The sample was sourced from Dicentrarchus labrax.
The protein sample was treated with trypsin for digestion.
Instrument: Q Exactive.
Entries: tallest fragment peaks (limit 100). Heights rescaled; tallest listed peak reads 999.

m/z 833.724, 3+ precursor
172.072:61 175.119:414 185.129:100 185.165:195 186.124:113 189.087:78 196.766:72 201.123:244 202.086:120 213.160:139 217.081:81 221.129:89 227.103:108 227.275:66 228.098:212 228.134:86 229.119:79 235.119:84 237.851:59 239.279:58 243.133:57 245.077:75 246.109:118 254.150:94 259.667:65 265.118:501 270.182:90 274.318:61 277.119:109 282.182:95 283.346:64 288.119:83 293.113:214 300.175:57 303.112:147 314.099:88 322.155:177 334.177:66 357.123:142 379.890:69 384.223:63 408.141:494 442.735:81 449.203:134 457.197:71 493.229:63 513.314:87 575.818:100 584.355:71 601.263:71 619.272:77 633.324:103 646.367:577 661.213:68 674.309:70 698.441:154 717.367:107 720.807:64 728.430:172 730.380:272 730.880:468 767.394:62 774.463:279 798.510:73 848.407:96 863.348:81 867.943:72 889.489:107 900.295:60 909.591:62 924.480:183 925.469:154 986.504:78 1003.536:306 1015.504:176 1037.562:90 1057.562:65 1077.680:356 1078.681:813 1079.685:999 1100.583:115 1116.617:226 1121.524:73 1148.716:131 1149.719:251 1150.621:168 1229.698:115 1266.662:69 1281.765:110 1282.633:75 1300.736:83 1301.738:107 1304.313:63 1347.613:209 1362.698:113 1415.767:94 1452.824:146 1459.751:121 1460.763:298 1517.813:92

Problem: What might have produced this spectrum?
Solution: YEDLEDSMTDALINDKPQFVR (90%)

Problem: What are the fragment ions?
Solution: 175.12: y1, 646.37: y5, 774.46: y6, 889.49: y7, 1003.54: y8, 1116.62: y9, 1229.70: y10, 1300.74: y11, 1415.77: y12, 867.94: y15^2, 293.11: b2, 408.14: b3, 986.50: y8-NH3, 265.12: a2, 288.12: int TDA, 1301.74: y11 isotope

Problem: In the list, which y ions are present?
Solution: y1, y5, y6, y7, y8, y9, y10, y11, y12 and y15.